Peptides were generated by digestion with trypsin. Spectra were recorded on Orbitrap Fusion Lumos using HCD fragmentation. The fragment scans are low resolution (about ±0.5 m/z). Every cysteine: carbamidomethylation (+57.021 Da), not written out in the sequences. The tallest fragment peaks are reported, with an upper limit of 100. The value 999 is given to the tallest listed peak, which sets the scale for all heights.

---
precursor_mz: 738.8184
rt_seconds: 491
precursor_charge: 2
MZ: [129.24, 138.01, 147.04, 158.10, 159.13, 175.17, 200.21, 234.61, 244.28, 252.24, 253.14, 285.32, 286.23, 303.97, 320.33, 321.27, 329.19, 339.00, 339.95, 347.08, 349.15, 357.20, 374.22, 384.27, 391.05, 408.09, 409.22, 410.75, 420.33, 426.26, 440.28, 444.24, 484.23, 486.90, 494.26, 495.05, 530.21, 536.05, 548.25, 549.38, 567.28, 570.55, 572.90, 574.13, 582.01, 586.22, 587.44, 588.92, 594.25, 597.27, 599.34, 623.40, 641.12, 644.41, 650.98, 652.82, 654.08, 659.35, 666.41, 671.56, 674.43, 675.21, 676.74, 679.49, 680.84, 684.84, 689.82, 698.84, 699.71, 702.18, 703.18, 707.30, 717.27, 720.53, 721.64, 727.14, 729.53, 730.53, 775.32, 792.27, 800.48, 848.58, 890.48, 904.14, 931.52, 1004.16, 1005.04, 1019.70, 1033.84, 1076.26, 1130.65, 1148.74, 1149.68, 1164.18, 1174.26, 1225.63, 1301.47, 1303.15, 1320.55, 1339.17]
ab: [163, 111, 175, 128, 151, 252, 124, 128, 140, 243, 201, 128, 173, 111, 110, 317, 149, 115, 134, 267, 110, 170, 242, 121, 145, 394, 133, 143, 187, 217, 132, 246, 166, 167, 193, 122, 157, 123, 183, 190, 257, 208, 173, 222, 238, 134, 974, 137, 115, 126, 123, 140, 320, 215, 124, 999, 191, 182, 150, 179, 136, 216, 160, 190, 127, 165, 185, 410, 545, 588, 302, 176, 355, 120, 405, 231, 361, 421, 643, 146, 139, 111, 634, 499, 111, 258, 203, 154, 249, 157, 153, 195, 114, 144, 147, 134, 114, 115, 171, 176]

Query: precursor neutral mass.
Computed: 1475.622 Da. Method: (m/z − 1.00728) × 2.

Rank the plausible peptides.
1. GDRDESDDGGVAQR, 99%

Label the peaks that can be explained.
- 175.17: y1+ +R
- 374.22: y3+ +AQ
- 530.21: y5+ +GV
- 587.44: y6+ +G
- 702.18: y7+ +D
- 904.14: y9+ +SD
- 652.82: y12++ +RDE
- 329.19: b3+ +GDR
- 444.24: b4+ +D
- 775.32: b7+ +ESD
- 890.48: b8+ +D
- 158.10: y1-NH3+
- 286.23: y2-NH3+
- 357.20: y3-NH3+
- 426.26: b4-H2O+
- 729.53: parent-H2O++
- 703.18: y7+ isotope

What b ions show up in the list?
b3, b4, b7 and b8.

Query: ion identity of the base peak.
The signal at m/z 652.82 corresponds to y12++, namely the last 12 residues (RDESDDGGVAQR), charge 2+.

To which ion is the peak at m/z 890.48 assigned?
m/z 890.48 = b8+; the first 8 residues (GDRDESDD), charge 1+.